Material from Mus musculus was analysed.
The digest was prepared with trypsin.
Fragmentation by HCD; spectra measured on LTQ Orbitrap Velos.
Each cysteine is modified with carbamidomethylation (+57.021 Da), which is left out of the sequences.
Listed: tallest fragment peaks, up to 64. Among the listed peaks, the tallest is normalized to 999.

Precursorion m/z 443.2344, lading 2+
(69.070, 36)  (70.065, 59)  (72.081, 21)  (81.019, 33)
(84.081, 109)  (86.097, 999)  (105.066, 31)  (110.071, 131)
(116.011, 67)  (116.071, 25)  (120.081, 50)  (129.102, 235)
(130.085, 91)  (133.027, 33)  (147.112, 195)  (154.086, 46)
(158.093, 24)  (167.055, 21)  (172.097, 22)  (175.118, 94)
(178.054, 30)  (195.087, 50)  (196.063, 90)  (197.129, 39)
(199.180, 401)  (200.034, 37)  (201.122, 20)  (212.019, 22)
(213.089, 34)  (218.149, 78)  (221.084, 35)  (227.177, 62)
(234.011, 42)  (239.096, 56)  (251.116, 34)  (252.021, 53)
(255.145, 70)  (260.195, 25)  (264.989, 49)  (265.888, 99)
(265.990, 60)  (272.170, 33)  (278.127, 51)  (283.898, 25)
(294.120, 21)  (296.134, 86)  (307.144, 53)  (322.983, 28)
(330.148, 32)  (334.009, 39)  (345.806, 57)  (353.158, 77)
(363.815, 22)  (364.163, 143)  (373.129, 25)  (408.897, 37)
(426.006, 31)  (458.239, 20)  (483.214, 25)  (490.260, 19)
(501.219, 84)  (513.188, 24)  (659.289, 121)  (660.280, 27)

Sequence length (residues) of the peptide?
Number of residues: 8.

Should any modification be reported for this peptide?
None.

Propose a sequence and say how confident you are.
IISAHGCK
How sure: secure

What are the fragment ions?
147.112	y1+
307.144	y2+
364.163	y3+
501.219	y4+
251.116	y4++
659.289	y6+
330.148	y6++
227.177	b2+
129.102	y1-H2O+
130.085	y1-NH3+
483.214	y4-H2O+
199.180	a2+
195.087	internal-HG
201.122	internal-IS
296.134	internal-SAH
353.158	internal-SAHG
84.081	immonium K-NH3
86.097	immonium L/I
110.071	immonium H

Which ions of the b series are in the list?
b2.